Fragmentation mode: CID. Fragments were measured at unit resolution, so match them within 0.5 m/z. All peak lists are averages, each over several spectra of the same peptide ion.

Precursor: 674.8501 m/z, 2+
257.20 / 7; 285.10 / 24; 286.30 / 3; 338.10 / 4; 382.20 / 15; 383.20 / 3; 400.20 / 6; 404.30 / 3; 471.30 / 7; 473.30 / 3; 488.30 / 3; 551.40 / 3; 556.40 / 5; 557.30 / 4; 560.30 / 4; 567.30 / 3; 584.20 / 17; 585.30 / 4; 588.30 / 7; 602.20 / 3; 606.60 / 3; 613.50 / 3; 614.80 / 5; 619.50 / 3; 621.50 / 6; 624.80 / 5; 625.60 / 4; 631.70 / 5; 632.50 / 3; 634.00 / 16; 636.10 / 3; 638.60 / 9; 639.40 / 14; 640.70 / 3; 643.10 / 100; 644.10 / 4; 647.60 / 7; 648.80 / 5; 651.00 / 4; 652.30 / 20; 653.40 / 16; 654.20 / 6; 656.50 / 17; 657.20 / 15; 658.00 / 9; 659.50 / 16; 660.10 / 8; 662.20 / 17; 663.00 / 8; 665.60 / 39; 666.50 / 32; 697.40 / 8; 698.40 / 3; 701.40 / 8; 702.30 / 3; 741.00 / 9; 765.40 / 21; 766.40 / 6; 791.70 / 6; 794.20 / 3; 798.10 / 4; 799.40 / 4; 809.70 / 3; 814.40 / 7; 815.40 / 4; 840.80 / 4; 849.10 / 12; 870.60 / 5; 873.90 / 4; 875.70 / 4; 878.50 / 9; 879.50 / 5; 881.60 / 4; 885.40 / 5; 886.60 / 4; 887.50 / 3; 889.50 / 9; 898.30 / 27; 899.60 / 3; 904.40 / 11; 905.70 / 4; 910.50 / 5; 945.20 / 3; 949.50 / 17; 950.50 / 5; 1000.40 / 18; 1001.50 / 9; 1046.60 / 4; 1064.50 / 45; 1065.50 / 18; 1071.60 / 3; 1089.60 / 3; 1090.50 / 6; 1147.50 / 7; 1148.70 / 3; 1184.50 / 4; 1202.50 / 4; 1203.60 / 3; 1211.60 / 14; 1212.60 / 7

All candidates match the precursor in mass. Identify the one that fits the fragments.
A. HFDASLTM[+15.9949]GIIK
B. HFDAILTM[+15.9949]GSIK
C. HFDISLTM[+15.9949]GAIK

B.

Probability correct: 0.99
Peaks accounted for:
- y10, 1064.50
- p-H2O++, 665.60
- b2, 285.10
- y7, 765.40
- y6, 652.30
- y10 isotope, 1065.50
- y9, 949.50
- b5, 584.20
- b3-H2O, 382.20
- y11, 1211.60
- y8, 878.50
- b6, 697.40
- a2, 257.20
- b4, 471.30
- y11 isotope, 1212.60
- y7 isotope, 766.40
- b3, 400.20
- y9 isotope, 950.50
- y8 isotope, 879.50
- b5 isotope, 585.30
- b11-H2O, 1184.50
- y10-H2O, 1046.60
- b11, 1202.50
- b10, 1089.60
- b11 isotope, 1203.60
- y5, 551.40
- b6 isotope, 698.40
- y4, 404.30